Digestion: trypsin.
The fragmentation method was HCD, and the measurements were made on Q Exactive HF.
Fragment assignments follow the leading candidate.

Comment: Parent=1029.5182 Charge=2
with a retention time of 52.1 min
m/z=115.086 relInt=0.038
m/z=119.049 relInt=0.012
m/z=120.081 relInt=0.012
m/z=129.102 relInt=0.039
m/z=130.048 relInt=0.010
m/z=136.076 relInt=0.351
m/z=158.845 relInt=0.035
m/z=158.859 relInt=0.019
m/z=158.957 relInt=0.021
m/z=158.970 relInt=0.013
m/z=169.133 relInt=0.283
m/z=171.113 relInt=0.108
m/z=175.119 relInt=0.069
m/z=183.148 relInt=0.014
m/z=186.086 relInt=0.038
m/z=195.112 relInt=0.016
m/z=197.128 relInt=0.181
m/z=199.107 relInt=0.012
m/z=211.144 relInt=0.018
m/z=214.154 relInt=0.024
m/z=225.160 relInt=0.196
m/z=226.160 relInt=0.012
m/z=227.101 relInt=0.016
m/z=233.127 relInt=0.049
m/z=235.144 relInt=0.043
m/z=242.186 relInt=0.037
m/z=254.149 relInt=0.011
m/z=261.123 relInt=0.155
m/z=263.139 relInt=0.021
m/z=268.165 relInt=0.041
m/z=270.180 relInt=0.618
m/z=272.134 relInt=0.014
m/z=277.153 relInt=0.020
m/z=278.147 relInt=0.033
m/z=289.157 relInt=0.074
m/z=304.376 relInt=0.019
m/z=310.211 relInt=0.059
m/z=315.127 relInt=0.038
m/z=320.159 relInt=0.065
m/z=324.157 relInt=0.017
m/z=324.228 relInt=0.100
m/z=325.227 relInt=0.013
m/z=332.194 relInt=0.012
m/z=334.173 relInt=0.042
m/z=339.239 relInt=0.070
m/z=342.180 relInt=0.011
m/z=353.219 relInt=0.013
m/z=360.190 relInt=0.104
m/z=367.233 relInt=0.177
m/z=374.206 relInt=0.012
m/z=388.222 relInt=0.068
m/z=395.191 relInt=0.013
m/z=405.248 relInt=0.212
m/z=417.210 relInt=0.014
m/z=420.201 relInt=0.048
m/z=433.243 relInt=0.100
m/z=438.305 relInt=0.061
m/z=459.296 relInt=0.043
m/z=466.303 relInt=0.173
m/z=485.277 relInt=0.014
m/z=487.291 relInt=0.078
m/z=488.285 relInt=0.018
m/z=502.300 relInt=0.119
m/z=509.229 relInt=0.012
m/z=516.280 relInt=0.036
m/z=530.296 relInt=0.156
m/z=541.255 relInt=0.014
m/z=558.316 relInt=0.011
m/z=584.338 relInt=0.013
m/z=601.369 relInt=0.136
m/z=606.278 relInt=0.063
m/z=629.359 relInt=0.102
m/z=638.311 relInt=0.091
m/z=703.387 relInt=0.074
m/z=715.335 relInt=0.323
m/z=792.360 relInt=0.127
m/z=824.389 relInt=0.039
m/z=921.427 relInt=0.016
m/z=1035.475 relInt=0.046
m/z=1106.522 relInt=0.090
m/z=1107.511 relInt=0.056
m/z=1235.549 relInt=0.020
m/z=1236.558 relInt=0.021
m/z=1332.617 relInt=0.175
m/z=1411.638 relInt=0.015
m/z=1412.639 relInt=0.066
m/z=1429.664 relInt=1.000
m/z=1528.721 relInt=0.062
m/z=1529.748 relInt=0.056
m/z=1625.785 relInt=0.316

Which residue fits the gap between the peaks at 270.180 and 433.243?
It works out to 163.063, which fits tyrosine (Y) (residue mass 163.063).

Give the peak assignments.
y1 +R: 175.119
y2 +N: 289.157
y3 +M: 420.201
y4 +W: 606.278
y6 +IW[Oxidation]: 921.427
y7 +N: 1035.475
y8 +A: 1106.522
y9 +E: 1235.549
y10 +P: 1332.617
y11 +P: 1429.664
y11++: 715.335
y12 +V: 1528.721
y13 +P: 1625.785
b2 +LG: 171.113
b3 +V: 270.180
b4 +Y: 433.243
b5 +P: 530.296
b6 +V: 629.359
y2-NH3: 272.134
y11-H2O: 1411.638
y11-NH3: 1412.639
a3: 242.186
a4: 405.248
a5: 502.300
a6: 601.369
PV-CO internal: 169.133
AN internal: 186.086
PP internal: 195.112
PV internal: 197.128
PE-CO internal: 199.107
PE internal: 227.101
YP-CO internal: 233.127
VY-CO internal: 235.144
YP internal: 261.123
VY internal: 263.139
EAN internal: 315.127
GVY internal: 320.159
VYP internal: 360.190
PPEA internal: 395.191
GVYP internal: 417.210
Imm-Y: 136.076
y9 13C: 1236.558

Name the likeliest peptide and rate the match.
LGVYPVPPEANIW[Oxidation]WMNR (prob. 90%); or LGVYPVPPEANIWWM[Oxidation]NR (prob. 5%)
Positional isomers that this scan does not fully resolve.

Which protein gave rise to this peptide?
Complex I-B17 (PCOR1329_LOCUS54808, A0ABN9V578, Prorocentrum cordatum), residues 88 to 104; number of other genes with the same peptide: 1.